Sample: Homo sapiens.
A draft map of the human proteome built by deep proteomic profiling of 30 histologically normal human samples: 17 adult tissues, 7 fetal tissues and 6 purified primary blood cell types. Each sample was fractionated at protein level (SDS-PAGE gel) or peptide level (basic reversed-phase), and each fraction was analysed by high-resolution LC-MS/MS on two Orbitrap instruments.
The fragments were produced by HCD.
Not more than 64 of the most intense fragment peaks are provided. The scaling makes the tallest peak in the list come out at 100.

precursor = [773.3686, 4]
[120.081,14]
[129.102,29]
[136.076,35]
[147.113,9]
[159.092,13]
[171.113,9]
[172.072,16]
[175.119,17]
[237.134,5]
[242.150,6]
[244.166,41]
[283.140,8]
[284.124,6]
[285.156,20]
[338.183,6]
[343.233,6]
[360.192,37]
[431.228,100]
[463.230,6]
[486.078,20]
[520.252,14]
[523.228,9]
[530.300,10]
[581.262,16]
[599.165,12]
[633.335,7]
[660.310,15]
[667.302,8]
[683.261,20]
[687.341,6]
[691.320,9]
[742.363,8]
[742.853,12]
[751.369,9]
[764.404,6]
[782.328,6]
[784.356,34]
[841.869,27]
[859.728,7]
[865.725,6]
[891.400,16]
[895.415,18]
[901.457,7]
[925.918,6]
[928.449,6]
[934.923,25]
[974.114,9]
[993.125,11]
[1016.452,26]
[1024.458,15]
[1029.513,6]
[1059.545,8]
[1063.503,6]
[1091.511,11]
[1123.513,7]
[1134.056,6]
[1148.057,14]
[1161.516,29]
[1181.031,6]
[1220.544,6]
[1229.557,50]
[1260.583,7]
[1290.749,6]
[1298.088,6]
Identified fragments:
y1 +R	175.119
y4 +TSC(cam)	523.228
y5 +C(cam)	683.261
y12++	691.320
y13++ +W	784.356
y14++ +D	841.869
y15++ +V	891.400
y16++ +S	934.923
y17++ +Y	1016.452
y19++ +TI	1123.513
y20++ +D	1181.031
y21++ +P	1229.557
y22++ +H	1298.088
y22+++	865.725
y25+++ +PEV	974.114
y26+++ +G	993.125
b2 +LG	171.113
b6	633.335
b10	1059.545
b20++	1091.511
b21++ +L	1148.057
y16-H2O++	925.918
y21-H2O++	1220.544
b9-H2O	928.449
int(VH)	237.134
int(GPE)	284.124
int(PEVH)	463.230
imm(Y)	136.076
imm(W)	159.092
Match: LGPEVHPDTIYSVDWSRDGGLIC(cam)TSC(cam)R
Assignment confidence: high, 99%
Mods: carbamidomethylation on C23 and carbamidomethylation on C26 | Theoretical neutral mass: 3089.4335 Da | Mass error: +3.8 ppm | Matched intensity: 43% | Bond coverage: 17 of 26 | Protein: Coronin-1A (CORO1A, P31146) | Protein positions: 170-196 | Taxon: Homo sapiens | Measured neutral mass: 3089.445 Da